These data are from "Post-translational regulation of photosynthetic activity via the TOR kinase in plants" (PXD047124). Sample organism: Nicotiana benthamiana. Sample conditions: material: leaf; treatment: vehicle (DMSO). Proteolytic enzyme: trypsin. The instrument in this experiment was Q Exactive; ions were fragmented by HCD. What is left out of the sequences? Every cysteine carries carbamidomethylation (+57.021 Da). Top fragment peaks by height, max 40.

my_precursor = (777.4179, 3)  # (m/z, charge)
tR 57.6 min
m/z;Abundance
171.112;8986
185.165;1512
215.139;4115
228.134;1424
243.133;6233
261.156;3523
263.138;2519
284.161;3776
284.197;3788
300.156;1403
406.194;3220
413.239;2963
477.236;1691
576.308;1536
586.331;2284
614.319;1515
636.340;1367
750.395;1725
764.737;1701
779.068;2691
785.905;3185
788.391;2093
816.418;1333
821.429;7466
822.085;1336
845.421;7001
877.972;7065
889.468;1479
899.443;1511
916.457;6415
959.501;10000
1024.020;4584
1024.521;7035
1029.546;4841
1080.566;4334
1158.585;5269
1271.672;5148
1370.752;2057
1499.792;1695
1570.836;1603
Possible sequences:
1. AVLEYLAAEVLELAGNAARDNK: 99%
PTMs: none
Theoretical neutral mass: 2329.2278 Da
Precursor mass error: +1.8 ppm
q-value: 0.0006
Cleavage: one end was not made by the enzyme
Residues the ladder does not order: A1-V2, N16-D20, N21-K22
Annotation: 171.112 b2; 215.139 int LE-28; 243.133 int LE; 261.156 y2; 284.197 b3; 300.156 int AEV; 406.194 int LEY; 413.239 b4; 477.236 int EYLA; 576.308 b5; 636.340 y12^2; 750.395 y14^2; 785.905 y15^2; 788.391 y7; 821.429 y16^2; 845.421 y8; 877.972 y17^2; 899.443 y9-17; 916.457 y9; 959.501 y18^2; 1024.020 y19^2; 1024.521 y19^2 M+1; 1029.546 y10; 1080.566 y20^2; 1158.585 y11; 1271.672 y12; 1370.752 y13; 1499.792 y14; 1570.836 y15